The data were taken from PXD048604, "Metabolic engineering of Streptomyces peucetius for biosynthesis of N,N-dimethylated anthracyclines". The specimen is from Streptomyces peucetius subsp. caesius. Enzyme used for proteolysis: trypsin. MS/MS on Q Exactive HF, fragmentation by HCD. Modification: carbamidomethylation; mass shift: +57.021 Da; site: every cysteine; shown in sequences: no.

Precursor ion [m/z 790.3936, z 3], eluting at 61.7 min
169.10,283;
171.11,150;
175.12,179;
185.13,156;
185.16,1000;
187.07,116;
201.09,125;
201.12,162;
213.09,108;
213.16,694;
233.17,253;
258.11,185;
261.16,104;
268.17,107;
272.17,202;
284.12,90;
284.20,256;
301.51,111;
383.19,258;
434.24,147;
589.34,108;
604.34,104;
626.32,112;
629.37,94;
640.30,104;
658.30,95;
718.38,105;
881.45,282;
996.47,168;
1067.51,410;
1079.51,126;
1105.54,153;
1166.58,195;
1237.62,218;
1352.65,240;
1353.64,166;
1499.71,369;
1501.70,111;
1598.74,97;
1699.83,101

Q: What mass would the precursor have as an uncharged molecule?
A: 2368.159 Da, i.e. (m/z − 1.00728) × 3.

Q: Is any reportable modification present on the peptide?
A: No.

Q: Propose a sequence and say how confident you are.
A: IVAADAETVFDAVADYENTRAK
Estimated probability: 0.99
Not ruled out: none close

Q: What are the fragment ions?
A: {"int. VA": 171.11, "a2": 185.16, "int. AD": 187.07, "int. AE": 201.09, "y2-NH3": 201.12, "b2": 213.16, "int. AAD": 258.11, "b3": 284.20, "y5": 589.34, "y6": 718.38, "y7": 881.45, "y8": 996.47, "y9": 1067.51, "y10": 1166.58, "y11": 1237.62, "y12": 1352.65, "y13": 1499.71, "y15": 1699.83}

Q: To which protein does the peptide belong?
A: SRPBCC family protein (OGH68_31175, A0ABY6IEQ1), residues 11 to 32.

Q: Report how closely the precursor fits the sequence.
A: With a calculated m/z of 790.3922, the error comes to +1.8 ppm.